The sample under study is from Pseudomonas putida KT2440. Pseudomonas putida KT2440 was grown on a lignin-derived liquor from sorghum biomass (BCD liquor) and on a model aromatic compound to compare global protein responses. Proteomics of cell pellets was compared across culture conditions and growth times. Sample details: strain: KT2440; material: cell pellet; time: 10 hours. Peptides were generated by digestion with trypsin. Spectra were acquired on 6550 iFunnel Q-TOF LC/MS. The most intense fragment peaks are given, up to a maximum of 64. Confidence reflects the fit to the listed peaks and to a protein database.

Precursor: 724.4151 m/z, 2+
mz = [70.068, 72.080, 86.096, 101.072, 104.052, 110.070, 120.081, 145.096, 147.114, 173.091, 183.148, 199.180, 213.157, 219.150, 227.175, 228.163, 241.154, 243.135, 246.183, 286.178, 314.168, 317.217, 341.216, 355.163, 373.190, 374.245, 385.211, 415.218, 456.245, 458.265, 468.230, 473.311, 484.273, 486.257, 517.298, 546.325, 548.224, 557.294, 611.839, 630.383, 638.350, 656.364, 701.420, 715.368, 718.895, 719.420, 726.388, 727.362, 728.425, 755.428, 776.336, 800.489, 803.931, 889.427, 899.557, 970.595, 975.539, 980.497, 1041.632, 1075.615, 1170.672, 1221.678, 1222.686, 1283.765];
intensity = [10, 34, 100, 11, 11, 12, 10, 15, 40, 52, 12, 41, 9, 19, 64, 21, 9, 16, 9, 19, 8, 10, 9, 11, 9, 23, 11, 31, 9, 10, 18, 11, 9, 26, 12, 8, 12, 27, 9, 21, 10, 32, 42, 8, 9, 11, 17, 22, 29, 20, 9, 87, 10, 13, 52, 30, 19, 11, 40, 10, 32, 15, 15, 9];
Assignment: ILFVTSEIADLVK
Probability: 90%
Also possible: -
Calculated monoisotopic mass: 1446.8334 Da | Precursor mass error: -12.2 ppm | Intensity explained: 28% | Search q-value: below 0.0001 | Taxon: Pseudomonas putida | Precursor neutral mass: 1446.816 Da | Residues the ladder does not order: T5-L11
Interpreted peaks:
imm L/I 86.096
b2 227.175
a2 199.180
y1 147.114
imm V 72.080
b3 374.245
y9 975.539
y11 13C 1222.686
y11 1221.678
b4 473.311
imm F 120.081
y2 246.183